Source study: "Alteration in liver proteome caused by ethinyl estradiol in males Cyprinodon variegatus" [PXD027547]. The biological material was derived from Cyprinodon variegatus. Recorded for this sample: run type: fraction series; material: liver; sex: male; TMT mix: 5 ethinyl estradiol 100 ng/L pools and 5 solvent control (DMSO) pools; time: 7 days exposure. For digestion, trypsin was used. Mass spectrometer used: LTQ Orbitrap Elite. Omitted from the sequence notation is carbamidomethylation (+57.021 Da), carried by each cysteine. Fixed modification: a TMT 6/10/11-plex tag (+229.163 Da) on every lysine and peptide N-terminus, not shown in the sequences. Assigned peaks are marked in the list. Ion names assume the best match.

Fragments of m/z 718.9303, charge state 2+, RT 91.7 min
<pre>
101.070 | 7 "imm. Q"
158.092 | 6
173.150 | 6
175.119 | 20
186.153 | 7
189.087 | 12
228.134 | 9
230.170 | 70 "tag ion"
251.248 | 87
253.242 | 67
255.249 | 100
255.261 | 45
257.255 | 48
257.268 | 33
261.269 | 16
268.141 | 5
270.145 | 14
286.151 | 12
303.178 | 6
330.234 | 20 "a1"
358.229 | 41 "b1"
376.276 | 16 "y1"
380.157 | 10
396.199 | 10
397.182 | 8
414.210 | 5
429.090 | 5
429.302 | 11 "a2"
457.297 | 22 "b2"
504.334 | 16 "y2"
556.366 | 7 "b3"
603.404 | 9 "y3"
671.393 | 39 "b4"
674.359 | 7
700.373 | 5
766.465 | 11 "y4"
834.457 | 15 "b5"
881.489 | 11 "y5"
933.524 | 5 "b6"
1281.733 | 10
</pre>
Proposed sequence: QVVDYVQK
Estimated confidence: 99%
Alternatives: none in contention
Elemental formula: C60[13C]8H111N13[15N]2O18
Theoretical neutral mass: 1435.8441 Da
Matched intensity: 35%
Cleavages seen: 7 of 7
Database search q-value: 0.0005
Taxon: Cyprinodon variegatus
Measured neutral mass: 1435.846 Da